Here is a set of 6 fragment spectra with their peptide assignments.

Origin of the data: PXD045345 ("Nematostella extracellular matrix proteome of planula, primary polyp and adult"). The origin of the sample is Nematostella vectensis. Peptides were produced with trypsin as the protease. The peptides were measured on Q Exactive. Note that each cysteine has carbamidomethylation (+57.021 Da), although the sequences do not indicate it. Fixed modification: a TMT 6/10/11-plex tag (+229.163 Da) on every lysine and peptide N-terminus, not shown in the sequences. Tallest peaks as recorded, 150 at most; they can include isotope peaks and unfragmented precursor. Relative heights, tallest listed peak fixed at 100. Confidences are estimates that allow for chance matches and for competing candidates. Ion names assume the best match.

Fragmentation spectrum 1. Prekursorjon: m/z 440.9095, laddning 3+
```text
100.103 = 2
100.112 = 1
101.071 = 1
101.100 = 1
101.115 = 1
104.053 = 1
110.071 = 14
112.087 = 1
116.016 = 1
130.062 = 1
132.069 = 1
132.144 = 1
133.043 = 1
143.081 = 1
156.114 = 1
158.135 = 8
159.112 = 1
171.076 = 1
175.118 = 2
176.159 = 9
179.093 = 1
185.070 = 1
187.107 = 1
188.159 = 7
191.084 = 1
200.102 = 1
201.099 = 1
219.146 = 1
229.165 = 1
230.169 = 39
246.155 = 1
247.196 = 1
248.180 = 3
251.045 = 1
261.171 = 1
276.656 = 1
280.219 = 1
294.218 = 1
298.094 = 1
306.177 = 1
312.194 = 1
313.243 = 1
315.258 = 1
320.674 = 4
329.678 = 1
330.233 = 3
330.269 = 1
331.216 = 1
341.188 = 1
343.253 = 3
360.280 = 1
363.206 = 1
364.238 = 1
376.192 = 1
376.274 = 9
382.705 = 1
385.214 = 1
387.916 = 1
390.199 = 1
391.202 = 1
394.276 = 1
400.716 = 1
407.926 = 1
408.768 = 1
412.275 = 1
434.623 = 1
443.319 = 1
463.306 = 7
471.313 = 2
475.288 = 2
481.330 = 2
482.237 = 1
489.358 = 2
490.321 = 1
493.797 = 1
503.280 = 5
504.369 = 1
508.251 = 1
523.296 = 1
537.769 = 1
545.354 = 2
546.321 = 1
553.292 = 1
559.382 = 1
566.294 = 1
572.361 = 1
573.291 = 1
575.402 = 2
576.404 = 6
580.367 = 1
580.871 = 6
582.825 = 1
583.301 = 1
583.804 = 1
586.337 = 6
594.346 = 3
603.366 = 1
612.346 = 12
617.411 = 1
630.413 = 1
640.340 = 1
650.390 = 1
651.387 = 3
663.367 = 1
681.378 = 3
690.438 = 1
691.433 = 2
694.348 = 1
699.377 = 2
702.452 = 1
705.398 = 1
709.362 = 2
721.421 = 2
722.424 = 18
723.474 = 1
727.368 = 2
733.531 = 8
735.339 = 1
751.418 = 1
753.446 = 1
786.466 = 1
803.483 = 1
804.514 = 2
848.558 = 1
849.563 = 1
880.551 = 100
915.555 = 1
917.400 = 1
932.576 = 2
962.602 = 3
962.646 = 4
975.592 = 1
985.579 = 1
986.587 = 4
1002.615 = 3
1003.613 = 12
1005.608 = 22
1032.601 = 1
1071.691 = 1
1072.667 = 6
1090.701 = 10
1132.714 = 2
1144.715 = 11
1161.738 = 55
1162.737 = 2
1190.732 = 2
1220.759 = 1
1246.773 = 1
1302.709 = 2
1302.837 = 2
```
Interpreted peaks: Imm-M 104.05, Imm-H 110.07, Imm-C(cam) 133.04, intact tag 230.17, a1 315.26, b3^2+ 320.67, b1 343.25, y1 376.27, y5-18^2+ 400.72, y2 463.31, a2 475.29, b2 503.28, y3 594.35, a3 612.35, b3 640.34, y4-18 663.37, y4 681.38, a4 699.38, b4-18 709.36, b4 727.37
Shortlist: {"ICHSMSK": "90%"}
Share of listed intensity explained: 22%
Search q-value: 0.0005
Neutral mass: 1319.707 Da

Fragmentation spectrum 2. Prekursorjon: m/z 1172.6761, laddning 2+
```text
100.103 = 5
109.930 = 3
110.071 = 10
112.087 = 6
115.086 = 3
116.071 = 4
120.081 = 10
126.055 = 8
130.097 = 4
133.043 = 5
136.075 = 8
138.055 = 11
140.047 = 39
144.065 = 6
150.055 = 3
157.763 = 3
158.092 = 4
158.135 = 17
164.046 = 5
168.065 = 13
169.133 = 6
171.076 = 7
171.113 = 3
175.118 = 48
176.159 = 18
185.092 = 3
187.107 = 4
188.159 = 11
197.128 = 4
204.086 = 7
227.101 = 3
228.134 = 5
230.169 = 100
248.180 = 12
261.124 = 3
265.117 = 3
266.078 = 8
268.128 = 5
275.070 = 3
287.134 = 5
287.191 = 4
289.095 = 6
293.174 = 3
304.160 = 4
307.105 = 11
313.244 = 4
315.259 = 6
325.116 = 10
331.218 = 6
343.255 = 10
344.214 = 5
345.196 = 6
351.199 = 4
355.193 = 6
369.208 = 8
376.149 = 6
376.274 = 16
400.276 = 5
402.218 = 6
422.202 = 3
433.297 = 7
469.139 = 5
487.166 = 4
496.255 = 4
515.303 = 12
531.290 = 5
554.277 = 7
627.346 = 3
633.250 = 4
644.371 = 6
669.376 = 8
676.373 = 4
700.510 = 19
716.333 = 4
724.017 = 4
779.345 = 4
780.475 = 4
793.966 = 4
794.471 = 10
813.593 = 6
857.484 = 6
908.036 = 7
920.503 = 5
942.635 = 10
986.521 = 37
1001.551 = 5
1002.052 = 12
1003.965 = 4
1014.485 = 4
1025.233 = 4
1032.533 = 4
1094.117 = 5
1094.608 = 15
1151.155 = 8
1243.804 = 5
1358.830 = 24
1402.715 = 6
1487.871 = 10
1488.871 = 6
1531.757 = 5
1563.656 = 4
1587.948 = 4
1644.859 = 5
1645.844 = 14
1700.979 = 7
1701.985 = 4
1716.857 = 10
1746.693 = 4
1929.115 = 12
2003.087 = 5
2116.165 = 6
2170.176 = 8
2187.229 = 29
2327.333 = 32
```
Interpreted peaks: Imm-R-17 112.09, y1-17 158.09, y1 175.12, intact tag 230.17, y2-17 287.13, y2 304.16, a1 315.26, b1 343.26, y4 531.29, y5-17 627.35, y5 644.37, b2 700.51, b10^2+ 793.97, b3 813.59, y7 857.48, b4 942.64, y8 986.52, y15^2+ 1001.55, b7 1243.80, b8 1358.83, y12 1402.72, b9 1487.87, b9 M+1 1488.87, y13 1531.76, b11 1700.98, b11 M+1 1701.99
Shortlist: {"LKLESTLDEVNLNLER": "99%"}
Share of listed intensity explained: 35%
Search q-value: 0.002
Taxon: Nematostella vectensis
Neutral mass: 2343.338 Da

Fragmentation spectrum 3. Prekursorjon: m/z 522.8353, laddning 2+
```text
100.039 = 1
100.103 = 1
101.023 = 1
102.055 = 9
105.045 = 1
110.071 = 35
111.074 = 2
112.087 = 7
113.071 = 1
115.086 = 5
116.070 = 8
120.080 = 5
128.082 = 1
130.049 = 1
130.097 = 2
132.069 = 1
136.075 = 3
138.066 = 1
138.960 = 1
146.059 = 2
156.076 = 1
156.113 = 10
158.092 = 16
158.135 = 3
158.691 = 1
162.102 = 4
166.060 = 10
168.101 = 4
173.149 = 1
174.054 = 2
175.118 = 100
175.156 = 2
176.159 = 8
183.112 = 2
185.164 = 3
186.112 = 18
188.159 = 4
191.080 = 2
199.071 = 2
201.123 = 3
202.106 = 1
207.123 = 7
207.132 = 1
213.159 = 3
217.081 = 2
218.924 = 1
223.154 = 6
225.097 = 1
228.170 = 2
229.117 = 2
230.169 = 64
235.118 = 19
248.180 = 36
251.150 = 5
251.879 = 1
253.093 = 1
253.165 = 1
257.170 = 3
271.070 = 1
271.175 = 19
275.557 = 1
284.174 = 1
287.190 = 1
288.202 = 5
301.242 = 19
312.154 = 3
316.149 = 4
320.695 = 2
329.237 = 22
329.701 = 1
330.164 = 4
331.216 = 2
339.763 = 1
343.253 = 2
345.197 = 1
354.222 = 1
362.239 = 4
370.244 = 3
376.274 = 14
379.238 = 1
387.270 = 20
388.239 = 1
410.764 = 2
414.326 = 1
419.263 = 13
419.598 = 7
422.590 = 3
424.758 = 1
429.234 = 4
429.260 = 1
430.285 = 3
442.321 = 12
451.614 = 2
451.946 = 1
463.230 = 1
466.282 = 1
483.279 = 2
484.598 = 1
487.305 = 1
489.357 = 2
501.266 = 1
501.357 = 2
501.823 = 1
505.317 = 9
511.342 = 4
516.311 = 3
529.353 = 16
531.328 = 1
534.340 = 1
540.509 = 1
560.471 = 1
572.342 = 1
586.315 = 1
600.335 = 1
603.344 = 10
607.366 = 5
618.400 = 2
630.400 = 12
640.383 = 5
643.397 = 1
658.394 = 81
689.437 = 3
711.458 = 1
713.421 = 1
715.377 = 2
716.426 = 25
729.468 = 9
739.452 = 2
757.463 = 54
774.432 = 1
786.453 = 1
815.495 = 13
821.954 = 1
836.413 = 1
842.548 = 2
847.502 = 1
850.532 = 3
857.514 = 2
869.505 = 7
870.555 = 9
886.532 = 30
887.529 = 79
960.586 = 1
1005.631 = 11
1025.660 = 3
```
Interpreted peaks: Imm-E 102.06, Imm-R-17 112.09, y1-17 158.09, y1 175.12, int(LS-18) 183.11, int(VL-28) 185.16, int(SE-18) 199.07, int(LS) 201.12, int(VL) 213.16, int(SE) 217.08, int(EV) 229.12, intact tag 230.17, y2-17 271.18, y2 288.20, a1 301.24, int(LSE-18) 312.15, int(SEV) 316.15, b1 329.24, int(LSE) 330.16, y3-17 370.24, y3 387.27, a2 414.33, int(LSEV) 429.23, b2 442.32, a3 501.36, b3-18 511.34, y4 516.31, b3 529.35, y5-17 586.32, y5 603.34, a4 630.40, b4-18 640.38, b4 658.39, y6 716.43, a5 729.47, b5-18 739.45, b5 757.46
Shortlist: {"VLSEVLR": "99%"}
Share of listed intensity explained: 52%
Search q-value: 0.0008
Taxon: Nematostella vectensis
Neutral mass: 1043.656 Da

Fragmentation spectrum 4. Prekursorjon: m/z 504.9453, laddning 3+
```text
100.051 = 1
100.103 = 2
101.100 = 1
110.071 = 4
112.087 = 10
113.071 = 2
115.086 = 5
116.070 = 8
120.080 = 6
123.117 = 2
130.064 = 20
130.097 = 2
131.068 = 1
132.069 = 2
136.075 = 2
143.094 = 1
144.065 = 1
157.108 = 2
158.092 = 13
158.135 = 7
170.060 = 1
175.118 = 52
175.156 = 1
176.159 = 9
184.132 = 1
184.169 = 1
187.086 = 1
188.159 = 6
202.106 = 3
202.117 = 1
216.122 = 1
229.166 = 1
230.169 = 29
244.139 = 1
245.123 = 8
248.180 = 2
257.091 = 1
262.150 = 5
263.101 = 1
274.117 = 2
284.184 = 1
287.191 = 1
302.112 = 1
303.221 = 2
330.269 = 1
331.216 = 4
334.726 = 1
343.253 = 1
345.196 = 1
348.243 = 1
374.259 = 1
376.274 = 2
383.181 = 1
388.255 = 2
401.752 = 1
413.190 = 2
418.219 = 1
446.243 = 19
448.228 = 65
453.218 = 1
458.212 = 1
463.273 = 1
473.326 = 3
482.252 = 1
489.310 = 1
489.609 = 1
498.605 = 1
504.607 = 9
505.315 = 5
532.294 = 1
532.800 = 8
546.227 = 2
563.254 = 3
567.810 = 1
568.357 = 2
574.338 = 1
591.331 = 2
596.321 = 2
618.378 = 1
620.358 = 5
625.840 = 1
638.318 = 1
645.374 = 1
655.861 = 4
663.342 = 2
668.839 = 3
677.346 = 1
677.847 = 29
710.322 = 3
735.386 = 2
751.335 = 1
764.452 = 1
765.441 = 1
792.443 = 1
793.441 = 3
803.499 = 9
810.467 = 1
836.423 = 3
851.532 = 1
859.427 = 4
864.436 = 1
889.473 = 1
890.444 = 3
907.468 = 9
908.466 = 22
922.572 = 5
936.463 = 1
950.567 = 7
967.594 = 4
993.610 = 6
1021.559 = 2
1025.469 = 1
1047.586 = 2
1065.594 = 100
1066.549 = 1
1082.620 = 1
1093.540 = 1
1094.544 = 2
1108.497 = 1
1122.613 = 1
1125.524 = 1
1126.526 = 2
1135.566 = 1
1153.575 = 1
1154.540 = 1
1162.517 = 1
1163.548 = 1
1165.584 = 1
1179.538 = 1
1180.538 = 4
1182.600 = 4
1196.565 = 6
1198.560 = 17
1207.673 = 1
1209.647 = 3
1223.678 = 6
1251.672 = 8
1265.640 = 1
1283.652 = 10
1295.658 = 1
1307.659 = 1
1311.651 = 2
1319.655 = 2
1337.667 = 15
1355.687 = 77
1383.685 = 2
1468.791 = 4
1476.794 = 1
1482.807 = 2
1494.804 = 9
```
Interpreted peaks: Imm-R-17 112.09, Imm-F 120.08, y1-18 157.11, y1-17 158.09, y1 175.12, intact tag 230.17, y2-18 244.14, y2-17 245.12, y2 262.15, int(FD) 263.10, int(WS) 274.12, int(DW) 302.11, a1 303.22, b1 331.22, b2 446.24, y3 448.23, y4-17 546.23, y4 563.25, int(DKF) 620.36, y5 710.32, int(DKFD) 735.39, b3 803.50, a4 922.57, b4 950.57, b5-18 1047.59, b5 1065.59, y7-17 1165.58, y7 1182.60, a6 1223.68, b6 1251.67
Shortlist: {"TDKFDWSR": "99%"}
Share of listed intensity explained: 47%
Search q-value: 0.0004
Neutral mass: 1511.814 Da

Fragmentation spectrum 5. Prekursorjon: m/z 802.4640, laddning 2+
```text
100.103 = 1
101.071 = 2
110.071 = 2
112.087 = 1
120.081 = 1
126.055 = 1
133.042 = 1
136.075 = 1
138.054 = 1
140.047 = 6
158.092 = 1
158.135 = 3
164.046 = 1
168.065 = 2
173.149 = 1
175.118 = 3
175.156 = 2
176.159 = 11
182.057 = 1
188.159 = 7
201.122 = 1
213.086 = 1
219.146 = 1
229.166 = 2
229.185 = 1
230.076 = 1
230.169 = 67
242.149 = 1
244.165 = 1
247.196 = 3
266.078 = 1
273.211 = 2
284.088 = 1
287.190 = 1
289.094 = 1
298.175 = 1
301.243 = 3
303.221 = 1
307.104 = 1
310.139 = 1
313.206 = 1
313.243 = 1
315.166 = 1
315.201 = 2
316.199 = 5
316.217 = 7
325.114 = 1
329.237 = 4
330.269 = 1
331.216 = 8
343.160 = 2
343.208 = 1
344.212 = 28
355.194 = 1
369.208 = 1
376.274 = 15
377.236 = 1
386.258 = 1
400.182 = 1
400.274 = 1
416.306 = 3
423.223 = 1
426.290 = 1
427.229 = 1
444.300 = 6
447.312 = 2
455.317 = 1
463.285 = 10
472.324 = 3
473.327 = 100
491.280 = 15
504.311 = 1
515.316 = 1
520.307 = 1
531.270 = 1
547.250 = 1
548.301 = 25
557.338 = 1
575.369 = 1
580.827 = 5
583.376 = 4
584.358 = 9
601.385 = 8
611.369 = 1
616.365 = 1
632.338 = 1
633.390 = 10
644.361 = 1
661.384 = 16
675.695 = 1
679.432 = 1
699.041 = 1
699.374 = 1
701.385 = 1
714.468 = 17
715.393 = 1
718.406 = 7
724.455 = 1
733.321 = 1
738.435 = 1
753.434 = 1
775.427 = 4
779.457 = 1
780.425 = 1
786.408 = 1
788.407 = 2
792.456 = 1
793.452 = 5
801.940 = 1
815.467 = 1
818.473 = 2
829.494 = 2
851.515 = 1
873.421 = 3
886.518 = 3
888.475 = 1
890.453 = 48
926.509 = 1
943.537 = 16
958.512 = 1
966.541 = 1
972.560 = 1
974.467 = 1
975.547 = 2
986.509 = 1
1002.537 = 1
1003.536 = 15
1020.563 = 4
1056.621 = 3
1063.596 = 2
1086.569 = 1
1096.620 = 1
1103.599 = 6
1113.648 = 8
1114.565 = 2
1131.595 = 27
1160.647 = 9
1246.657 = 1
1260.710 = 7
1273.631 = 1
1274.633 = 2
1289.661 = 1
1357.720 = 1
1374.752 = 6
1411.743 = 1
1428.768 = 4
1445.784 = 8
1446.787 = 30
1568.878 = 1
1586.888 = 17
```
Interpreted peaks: Imm-Q 101.07, Imm-F 120.08, int(GGD) 230.08, intact tag 230.17, int(IQ) 242.15, a1 316.22, int(IGGD) 343.16, b1 344.21, y1 376.27, y2-18 455.32, a2 463.29, y2 473.33, b2 491.28, a3 520.31, b3-17 531.27, b3 548.30, y3-18 583.38, y3-17 584.36, y3 601.39, a4 633.39, b4-17 644.36, b4 661.38, b5-17 701.39, y4 714.47, b5 718.41, b6 775.43, p-18^2+ 793.45, y5 829.49, b7-17 873.42, y6 886.52, b7 890.45, y7-17 926.51, y7 943.54, a8 975.55, b8-17 986.51, b8 1003.54, y8 1056.62, y9-17 1096.62, a9 1103.60, y9 1113.65, b9-17 1114.57, b9 1131.60, y10 1260.71
Shortlist: {"NFGIGGDIQPK": "99%"}
Share of listed intensity explained: 68%
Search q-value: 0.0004
Taxon: Nematostella vectensis
Neutral mass: 1602.913 Da

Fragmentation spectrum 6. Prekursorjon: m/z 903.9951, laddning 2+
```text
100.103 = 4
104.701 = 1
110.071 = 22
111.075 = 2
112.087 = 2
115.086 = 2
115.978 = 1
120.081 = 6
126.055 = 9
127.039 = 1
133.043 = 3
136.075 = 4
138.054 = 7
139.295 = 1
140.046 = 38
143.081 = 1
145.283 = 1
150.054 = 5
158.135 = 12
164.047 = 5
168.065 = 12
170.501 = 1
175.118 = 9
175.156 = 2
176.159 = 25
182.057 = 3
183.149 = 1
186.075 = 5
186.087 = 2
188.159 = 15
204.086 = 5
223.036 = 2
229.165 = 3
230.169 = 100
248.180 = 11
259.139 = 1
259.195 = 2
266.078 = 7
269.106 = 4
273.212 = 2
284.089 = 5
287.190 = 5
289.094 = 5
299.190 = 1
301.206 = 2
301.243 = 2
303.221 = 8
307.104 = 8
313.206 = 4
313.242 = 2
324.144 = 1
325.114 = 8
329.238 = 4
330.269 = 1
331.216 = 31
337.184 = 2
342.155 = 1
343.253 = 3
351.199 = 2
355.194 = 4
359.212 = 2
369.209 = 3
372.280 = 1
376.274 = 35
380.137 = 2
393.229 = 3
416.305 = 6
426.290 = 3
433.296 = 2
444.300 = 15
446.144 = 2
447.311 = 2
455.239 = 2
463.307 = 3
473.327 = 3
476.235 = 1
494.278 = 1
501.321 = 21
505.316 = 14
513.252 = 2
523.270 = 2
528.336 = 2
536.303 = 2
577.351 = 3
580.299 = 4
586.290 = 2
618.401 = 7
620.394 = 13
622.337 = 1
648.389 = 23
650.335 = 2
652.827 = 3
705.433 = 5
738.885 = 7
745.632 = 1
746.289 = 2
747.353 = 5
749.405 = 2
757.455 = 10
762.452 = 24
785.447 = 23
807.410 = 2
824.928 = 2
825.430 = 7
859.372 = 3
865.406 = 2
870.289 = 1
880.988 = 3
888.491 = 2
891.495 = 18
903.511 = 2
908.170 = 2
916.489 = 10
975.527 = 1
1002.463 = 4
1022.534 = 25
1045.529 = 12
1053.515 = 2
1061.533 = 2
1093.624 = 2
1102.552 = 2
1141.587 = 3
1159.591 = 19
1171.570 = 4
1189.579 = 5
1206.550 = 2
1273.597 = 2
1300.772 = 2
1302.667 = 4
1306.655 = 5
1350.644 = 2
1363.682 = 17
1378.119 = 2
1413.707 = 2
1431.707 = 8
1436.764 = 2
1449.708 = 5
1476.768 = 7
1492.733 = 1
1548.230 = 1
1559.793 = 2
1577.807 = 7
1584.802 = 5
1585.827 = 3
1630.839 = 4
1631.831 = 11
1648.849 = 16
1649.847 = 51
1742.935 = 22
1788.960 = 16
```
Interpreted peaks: Imm-H 110.07, Imm-H M+1 111.08, Imm-F 120.08, intact tag 230.17, int(HM) 269.11, a1 303.22, b1 331.22, int(GFH) 342.16, y1 376.27, a2 416.31, b2-18 426.29, b2 444.30, int(IGFH) 455.24, a3 473.33, b3 501.32, y2 505.32, b7^2+ 523.27, y8^2+ 580.30, b9-18^2+ 586.29, y3 618.40, a4 620.39, b4 648.39, y4 705.43, y11^2+ 738.89, a5 757.46, y5 762.45, b5 785.45, a6 888.49, y6 891.50, b6 916.49, y7 1022.53, b7 1045.53, b8 1102.55, y8-18 1141.59, y8 1159.59, b9-18 1171.57, b9 1189.58, b10 1302.67, y9 1306.66, y10 1363.68, b11-18 1413.71, b11 1431.71, y11 1476.77
Shortlist: {"TIGFHMEGSLEK": "99%"}
Share of listed intensity explained: 52%
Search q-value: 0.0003
Neutral mass: 1805.976 Da